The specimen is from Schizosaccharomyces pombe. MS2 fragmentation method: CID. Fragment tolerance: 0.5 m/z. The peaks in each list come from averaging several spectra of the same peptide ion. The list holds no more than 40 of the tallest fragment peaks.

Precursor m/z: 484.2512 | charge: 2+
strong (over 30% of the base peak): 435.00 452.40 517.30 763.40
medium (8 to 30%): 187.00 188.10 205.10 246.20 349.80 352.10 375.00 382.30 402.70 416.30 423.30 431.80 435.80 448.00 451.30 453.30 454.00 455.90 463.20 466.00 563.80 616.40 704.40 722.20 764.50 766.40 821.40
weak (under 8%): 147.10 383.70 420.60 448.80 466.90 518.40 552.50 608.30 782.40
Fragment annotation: y1+ +K (147.10); y2+ +V (246.20); y4+ +GI (416.30); y5+ +T (517.30); y6+ +V (616.40); y7+ +M[Oxidation] (763.40); y7++ (382.30); y8++ +M[Oxidation] (455.90); b2+ +GM[Oxidation] (205.10); b3+ +M[Oxidation] (352.10); b4+ +V (451.30); b7+ +TGI (722.20); b8+ +V (821.40); b2-H2O+ (187.00); b7-H2O+ (704.40); y5+ M+1 (518.40); y7+ M+1 (764.50)
Interpretation: GM[Oxidation]M[Oxidation]VTGIVK
Confidence in the match: very strong, 99%
PTMs: oxidation on M2 and oxidation on M3; Monoisotopic mass: 966.4878 Da; Matched intensity: 51%; Cleavages seen: 7 of 8; Species: Schizosaccharomyces pombe; Stretches of unproven order: G6-I7